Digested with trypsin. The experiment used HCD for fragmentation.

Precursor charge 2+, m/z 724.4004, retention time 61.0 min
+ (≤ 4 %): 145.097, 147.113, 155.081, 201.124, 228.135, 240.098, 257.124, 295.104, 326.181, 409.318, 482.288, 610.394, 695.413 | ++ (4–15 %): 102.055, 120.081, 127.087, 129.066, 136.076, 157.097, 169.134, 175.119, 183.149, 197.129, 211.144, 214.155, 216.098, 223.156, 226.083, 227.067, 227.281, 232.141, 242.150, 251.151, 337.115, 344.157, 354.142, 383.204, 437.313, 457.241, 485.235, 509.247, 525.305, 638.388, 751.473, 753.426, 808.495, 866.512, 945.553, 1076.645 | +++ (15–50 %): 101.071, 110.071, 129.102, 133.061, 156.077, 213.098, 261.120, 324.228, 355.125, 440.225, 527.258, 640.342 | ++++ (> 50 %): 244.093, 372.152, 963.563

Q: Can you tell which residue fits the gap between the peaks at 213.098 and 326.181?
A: Observed difference: 113.083. Matching residue: leucine or isoleucine (L/I). Residue mass: 113.084.

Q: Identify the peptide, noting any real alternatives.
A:
1) DQQIPLLISGGIGH: near certain, 99%

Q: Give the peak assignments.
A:
156.077 y1
213.098 y2
326.181 y3
383.204 y4
440.225 y5
527.258 y6
640.342 y7
753.426 y8
866.512 y9
963.563 y10
482.288 y10^2+
1076.645 y11
244.093 b2
372.152 b3
485.235 b4
509.247 y6-H2O
945.553 y10-H2O
226.083 b2-H2O
227.067 b2-NH3
354.142 b3-H2O
355.125 b3-NH3
216.098 a2
344.157 a3
457.241 a4
183.149 int(IP-CO)
201.124 int(IS)
211.144 int(IP)
214.155 int(QI-CO)
228.135 int(GGI)
242.150 int(QI)
257.124 int(QQ)
324.228 int(IPL)
437.313 int(IPLL)
101.071 imm Q
110.071 imm H

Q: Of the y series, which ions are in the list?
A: y1, y2, y3, y4, y5, y6, y7, y8, y9, y10 and y11.

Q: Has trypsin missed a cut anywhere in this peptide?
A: None present.

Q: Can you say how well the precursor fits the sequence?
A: Compared with the calculated m/z (724.3988), the error amounts to +2.2 ppm.